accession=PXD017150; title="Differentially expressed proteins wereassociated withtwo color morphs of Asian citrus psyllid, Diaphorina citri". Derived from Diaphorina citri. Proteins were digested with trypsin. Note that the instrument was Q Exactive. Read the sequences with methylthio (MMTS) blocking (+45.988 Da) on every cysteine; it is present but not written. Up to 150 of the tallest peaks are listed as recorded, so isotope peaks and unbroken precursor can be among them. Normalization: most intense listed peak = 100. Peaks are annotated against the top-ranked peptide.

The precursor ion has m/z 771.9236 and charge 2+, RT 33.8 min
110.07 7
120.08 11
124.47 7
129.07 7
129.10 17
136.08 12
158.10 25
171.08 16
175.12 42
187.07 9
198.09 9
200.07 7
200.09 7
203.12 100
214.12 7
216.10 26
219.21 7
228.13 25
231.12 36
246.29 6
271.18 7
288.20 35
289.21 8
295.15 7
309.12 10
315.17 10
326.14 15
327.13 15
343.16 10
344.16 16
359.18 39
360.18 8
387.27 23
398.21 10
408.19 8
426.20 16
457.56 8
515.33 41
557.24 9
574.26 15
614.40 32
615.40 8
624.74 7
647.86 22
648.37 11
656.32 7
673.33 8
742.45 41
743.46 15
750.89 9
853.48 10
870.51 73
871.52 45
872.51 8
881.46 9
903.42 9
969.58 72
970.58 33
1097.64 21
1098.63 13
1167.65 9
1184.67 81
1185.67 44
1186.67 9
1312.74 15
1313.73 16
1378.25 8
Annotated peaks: y1 +R (175.12) | y2 +L (288.20) | y3 +V (387.27) | y4 +Q (515.33) | y5 +V (614.40) | y6 +Q (742.45) | y7 +Q (870.51) | y8 +V (969.58) | y9 +Q (1097.64) | y10 +S (1184.67) | y11 +Q (1312.74) | b2 +MV (231.12) | b3 +Q (359.18) | b5 +SQ (574.26) | b6 +V (673.33) | y2-NH3 (271.18) | y7-NH3 (853.48) | y10-NH3 (1167.65) | y11-H2O++ (647.86) | b5-NH3 (557.24) | a2 (203.12) | int(QS-H2O) (198.09) | int(QS) (216.10) | int(VQ) (228.13) | int(VQS) (315.17) | int(QSQ-H2O) (326.14) | int(QSQ) (344.16) | y2 isotope (289.21) | b3 isotope (360.18) | y5 isotope (615.40) | y11-H2O++ isotope (648.37) | y6 isotope (743.46) | y7 isotope (871.52) | y8 isotope (970.58) | y9 isotope (1098.63) | y10 isotope (1185.67) | y10 2nd isotope (1186.67) | y11 isotope (1313.73)
Peptide call: MVQSQVQQVQVLR 0.99
Modifications: none | Elemental formula: C65H115N21O20S | Explained intensity: 79% | Backbone bonds with an ion: 11 of 12 | From protein: LOW QUALITY PROTEIN: microtubule-actin cross-linking factor 1, isoforms 1/2/3/5 (LOC103512109, A0A3Q0J321) | Protein's organism: Diaphorina citri | Neutral mass: 1541.833 Da | Order taken from the database: M1-V2